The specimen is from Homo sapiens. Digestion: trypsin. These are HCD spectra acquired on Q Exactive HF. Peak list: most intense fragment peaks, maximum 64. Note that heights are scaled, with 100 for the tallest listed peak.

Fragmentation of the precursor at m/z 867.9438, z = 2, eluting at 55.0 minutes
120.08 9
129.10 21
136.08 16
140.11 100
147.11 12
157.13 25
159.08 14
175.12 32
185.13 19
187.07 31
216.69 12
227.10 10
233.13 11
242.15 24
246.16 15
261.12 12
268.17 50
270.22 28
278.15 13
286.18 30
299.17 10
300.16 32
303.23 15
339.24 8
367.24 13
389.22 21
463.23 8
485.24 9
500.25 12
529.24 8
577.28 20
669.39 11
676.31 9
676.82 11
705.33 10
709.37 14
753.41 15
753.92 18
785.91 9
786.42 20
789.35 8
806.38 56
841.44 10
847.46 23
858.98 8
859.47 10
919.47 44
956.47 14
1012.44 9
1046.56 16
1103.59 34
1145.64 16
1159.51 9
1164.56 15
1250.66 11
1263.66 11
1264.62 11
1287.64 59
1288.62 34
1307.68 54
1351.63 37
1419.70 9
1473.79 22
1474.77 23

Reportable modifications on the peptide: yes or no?
Yes, propionylation on K7.

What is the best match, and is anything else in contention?
DALQGFK(prop)ITQNNAMK (90%)

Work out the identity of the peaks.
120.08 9 immonium F
129.10 21 y1-H2O
136.08 16 n/a
140.11 100 n/a
147.11 12 y1
157.13 25 n/a
159.08 14 a2
175.12 32 n/a
185.13 19 n/a
187.07 31 b2
216.69 12 n/a
227.10 10 n/a
233.13 11 n/a
242.15 24 n/a
246.16 15 n/a
261.12 12 y2-NH3
268.17 50 n/a
270.22 28 n/a
278.15 13 y2
286.18 30 n/a
299.17 10 int LQG
300.16 32 b3
303.23 15 n/a
339.24 8 n/a
367.24 13 n/a
389.22 21 int GFK(prop)
463.23 8 y4
485.24 9 b5
500.25 12 n/a
529.24 8 n/a
577.28 20 y5
669.39 11 n/a
676.31 9 n/a
676.82 11 n/a
705.33 10 y6
709.37 14 y12-H2O 2+
753.41 15 n/a
753.92 18 n/a
785.91 9 n/a
786.42 20 n/a
789.35 8 y7-NH3
806.38 56 y7
841.44 10 n/a
847.46 23 n/a
858.98 8 n/a
859.47 10 n/a
919.47 44 y8
956.47 14 n/a
1012.44 9 n/a
1046.56 16 n/a
1103.59 34 y9
1145.64 16 n/a
1159.51 9 n/a
1164.56 15 n/a
1250.66 11 y10
1263.66 11 n/a
1264.62 11 n/a
1287.64 59 n/a
1288.62 34 n/a
1307.68 54 y11
1351.63 37 n/a
1419.70 9 n/a
1473.79 22 n/a
1474.77 23 n/a

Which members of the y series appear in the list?
y1, y2, y4, y5, y6, y7, y8, y9, y10 and y11.

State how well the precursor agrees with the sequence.
The theoretical value, m/z 867.9458, yields a relative error of -2.3 ppm.

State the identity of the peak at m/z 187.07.
The peak at m/z 187.07 is b2: the first 2 residues (DA), charge 1+.

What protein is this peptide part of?
U1 small nuclear ribonucleoprotein A (SNRPA, P09012), residues 262 to 276.